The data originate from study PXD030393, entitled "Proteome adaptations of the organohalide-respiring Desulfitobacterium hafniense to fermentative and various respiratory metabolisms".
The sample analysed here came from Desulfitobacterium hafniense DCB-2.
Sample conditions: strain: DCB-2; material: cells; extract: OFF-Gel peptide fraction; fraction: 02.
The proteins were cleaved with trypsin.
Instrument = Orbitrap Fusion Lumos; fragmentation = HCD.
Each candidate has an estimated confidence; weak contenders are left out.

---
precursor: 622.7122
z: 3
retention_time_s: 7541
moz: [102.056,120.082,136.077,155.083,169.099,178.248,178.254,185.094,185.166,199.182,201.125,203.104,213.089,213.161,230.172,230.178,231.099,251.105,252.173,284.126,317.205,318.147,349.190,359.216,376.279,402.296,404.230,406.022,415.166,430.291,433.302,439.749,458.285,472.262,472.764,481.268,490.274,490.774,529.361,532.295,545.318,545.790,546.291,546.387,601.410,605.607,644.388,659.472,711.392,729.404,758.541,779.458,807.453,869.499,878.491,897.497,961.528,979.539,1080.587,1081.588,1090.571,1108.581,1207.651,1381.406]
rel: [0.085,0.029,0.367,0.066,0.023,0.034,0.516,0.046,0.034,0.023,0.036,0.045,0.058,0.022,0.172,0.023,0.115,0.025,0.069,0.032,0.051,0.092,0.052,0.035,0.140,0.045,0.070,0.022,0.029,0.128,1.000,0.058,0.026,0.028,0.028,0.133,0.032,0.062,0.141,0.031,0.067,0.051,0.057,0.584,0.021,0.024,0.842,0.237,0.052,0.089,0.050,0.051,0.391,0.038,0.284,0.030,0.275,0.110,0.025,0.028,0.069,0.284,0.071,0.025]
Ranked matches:
* (tmt)-SIVDYATEVILGK(tmt)	high
Modified residues: a TMT 6/10/11-plex tag on the N-terminus and a TMT 6/10/11-plex tag on K13; Elemental formula: C80[13C]8H146N16[15N]2O25; Calculated monoisotopic mass: 1865.0916 Da; Error: +12.4 ppm; Explained intensity: 73%; Bond coverage: 12 of 12; Protein match: Carbamoyl phosphate synthase large chain (carB, B8FT10); Cleavage: one end was not made by the enzyme
Marked peaks:
ion	m/z
y_1	376.279
y_2	433.302
y_3	546.387
y_4	659.472
y_5	758.541
b_1	317.205
b_2	430.291
b_3	529.361
b_4	644.388
b_5	807.453
b_6	878.491
b_7	979.539
b_8	1108.581
b_9	1207.651
b_7-H2O	961.528
b_8-H2O	1090.571
a_2	402.296
a_5	779.458
a_8	1080.587
int(IV-CO)	185.166
int(TE-CO)	203.104
int(TE-H2O)	213.089
int(IV)	213.161
int(TE)	231.099
immonium E	102.056
immonium Y	136.077
whole tag	230.172
a_8 13C	1081.588